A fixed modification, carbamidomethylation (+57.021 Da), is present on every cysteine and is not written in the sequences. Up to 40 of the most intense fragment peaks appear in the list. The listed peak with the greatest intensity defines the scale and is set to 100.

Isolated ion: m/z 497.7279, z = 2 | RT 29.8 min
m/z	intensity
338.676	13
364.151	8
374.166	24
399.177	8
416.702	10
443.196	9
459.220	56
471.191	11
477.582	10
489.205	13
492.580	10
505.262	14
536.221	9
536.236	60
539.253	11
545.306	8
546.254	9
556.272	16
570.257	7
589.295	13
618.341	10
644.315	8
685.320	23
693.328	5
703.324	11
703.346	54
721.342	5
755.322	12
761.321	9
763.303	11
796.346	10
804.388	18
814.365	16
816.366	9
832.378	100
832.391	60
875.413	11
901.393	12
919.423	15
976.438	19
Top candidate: SKNEPFESG
Estimated confidence: 98%
Modified residues: none
Mass error: +0.9 ppm
Explained intensity: 57%
Backbone bonds with an ion: 5 of 8
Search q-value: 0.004
Precursor neutral mass: 993.441 Da
Cleavage: one end was not made by the enzyme
Order not shown by the fragments: S1-E4
Annotated peaks: {"internal FES": 364.151, "b7++": 416.702, "b4": 459.220, "precursor-NH3++": 489.205, "y5": 536.236, "b5-NH3": 539.253, "b5": 556.272, "b6-H2O": 685.320, "b6": 703.346, "y7-H2O": 761.321, "a7": 804.388, "b7-H2O": 814.365, "b7": 832.378, "b8-H2O": 901.393, "b8": 919.423}

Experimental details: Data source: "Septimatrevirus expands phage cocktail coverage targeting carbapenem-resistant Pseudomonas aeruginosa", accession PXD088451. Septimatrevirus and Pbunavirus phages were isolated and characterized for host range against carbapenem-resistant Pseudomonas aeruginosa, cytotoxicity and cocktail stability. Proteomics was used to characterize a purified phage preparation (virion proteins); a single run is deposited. The proteins underwent trypsin digestion. Recorded on timsTOF HT.